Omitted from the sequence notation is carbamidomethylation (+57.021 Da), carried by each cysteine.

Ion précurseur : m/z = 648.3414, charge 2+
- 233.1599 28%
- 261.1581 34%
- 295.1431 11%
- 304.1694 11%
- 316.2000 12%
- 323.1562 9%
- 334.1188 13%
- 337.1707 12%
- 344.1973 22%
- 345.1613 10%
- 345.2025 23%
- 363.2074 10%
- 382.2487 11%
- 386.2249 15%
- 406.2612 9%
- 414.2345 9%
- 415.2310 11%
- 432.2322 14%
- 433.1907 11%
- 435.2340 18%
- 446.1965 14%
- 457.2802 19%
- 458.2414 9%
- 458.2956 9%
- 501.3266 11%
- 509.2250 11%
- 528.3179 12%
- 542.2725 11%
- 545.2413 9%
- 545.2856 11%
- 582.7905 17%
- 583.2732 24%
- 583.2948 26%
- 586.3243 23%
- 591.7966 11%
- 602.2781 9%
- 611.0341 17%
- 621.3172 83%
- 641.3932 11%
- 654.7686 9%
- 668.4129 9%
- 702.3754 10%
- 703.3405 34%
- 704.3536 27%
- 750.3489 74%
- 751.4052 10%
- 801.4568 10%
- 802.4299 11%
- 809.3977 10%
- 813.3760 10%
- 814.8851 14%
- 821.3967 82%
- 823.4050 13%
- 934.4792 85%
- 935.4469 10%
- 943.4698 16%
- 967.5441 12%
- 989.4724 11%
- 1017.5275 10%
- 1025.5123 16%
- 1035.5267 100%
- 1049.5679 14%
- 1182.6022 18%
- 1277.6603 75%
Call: IFTIAQ[Deamidated]WYPR - confident, 99%
Mods: deamidation on Q6
Theoretical neutral mass: 1294.6710 Da
Cleavages seen: 7 of 9
Ion assignments: 261.1581 b2, 344.1973 b3-H2O, 435.2340 y3, 457.2802 b4-H2O, 528.3179 b5-H2O, 582.7905 y9-H2O 2+, 583.2948 y9-NH3 2+, 591.7966 y9 2+, 621.3172 y4, 750.3489 y5, 821.3967 y6, 934.4792 y7, 1017.5275 y8-H2O, 1035.5267 y8, 1182.6022 y9

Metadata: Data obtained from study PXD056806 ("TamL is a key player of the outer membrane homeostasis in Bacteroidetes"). Species: Flavobacterium johnsoniae. Sample details: medium: CYE medium. Enzyme: trypsin. The measurements were made on timsTOF Pro.